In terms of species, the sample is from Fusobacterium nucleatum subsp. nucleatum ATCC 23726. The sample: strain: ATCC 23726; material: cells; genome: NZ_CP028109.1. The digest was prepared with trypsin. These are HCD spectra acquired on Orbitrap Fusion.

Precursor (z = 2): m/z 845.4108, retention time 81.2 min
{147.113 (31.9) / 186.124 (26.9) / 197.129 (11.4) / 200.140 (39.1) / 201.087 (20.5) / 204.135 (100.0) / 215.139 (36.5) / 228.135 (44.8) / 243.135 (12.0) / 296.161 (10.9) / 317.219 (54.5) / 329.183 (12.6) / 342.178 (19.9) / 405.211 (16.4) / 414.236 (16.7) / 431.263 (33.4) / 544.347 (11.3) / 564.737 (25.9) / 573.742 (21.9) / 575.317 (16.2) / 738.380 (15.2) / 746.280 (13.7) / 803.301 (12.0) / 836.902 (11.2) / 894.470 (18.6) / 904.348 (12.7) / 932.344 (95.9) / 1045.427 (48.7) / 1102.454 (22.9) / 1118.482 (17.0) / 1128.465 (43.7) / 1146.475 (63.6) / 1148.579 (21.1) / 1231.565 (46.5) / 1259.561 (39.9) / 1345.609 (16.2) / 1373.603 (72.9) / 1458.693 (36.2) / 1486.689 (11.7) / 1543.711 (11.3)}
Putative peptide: C[Pyro-carbamidomethyl]TDRETGELTLNLGK
How sure: more likely than not, 70%
Not ruled out: none of these - less likely, 30%
Peak assignments: 204.135 -> y2, 932.344 -> b8, 1373.603 -> b12, 1146.475 -> b10, 317.219 -> y3, 1045.427 -> b9, 1231.565 -> a11, 228.135 -> int. LN, 1128.465 -> b10-H2O, 1259.561 -> b11, 200.140 -> int. LN-CO, 215.139 -> int. LT, 1458.693 -> a13, 431.263 -> y4, 147.113 -> y1, 186.124 -> y2-H2O, 564.737 -> b10-H2O 2+, 573.742 -> b10 2+, 1118.482 -> a10, 414.236 -> y4-NH3, 1345.609 -> a12, 746.280 -> b6, 904.348 -> a8, 329.183 -> int. TLN, 803.301 -> b7, 243.135 -> int. EL, 1486.689 -> b13, 197.129 -> int. LT-H2O, 1543.711 -> b14, 544.347 -> y5, 836.902 -> prec-NH3 2+